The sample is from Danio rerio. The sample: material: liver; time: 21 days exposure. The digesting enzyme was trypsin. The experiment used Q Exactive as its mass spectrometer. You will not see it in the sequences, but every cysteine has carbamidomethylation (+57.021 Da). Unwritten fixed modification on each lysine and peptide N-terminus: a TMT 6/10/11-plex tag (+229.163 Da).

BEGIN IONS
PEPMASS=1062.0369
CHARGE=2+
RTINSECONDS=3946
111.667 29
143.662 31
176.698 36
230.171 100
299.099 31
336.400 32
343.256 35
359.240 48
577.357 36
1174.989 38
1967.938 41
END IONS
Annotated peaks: y3 +LAR = 359.240, b1 +L = 343.256, b3 +SF = 577.357, cleaved tag = 230.171
Peptide candidates:
1) LSFTGQQINEAACDLAR (confidence 0.60)
Measured neutral mass: 2122.059 Da